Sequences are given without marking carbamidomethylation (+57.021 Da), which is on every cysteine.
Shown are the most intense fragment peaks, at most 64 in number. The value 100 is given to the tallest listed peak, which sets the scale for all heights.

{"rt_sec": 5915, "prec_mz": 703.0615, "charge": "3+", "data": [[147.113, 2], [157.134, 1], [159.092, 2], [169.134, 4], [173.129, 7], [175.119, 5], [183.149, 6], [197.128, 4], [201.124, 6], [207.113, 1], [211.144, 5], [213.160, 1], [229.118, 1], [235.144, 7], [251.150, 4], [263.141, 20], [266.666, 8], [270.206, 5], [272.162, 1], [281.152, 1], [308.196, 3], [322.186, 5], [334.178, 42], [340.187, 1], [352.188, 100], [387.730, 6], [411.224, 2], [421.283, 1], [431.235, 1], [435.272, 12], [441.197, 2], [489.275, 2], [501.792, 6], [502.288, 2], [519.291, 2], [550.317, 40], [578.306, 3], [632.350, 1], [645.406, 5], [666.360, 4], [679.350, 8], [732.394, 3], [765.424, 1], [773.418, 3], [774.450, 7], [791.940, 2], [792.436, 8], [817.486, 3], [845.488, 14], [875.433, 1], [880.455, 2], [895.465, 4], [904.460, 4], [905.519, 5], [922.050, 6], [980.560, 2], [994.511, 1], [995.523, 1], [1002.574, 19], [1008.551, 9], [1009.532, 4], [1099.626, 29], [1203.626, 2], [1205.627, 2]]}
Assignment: HLALPLEAYPPLLTFQQR 0.99
PTMs: none; Molecular formula: C100H155N25O25; Monoisotopic mass: 2106.1626 Da; Mass error: +0.0 ppm; Explained intensity: 45%; Bonds covered: 15 of 17; Protein: Chalcone/stilbene synthase family protein (MXAN_6639, Q1CXW7); Position in protein: 61-78; Order taken from the database: H1-L2
Labelled peaks:
* 175.12 = y(1)
* 431.24 = y(3)
* 578.31 = y(4)
* 679.35 = y(5)
* 792.44 = y(6)
* 905.52 = y(7)
* 1002.57 = y(8)
* 501.79 = y(8)++
* 1099.63 = y(9)
* 550.32 = y(9)++
* 251.15 = b(2)
* 322.19 = b(3)
* 435.27 = b(4)
* 266.67 = b(5)++
* 645.41 = b(6)
* 774.45 = b(7)
* 387.73 = b(7)++
* 845.49 = b(8)
* 1008.55 = b(9)
* 980.56 = a(9)
* 183.15 = int LP-CO
* 211.14 = int LP
* 308.20 = int PPL
* 340.19 = int PLE
* 411.22 = int PLEA
* 421.28 = int PPLL

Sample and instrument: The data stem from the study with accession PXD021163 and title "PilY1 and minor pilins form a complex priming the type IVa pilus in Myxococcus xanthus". Species: Myxococcus xanthus DK 1622. Conditions of this sample: strain: DK1622 derivative. The protease here was trypsin. Measurements were performed with Q Exactive as the instrument.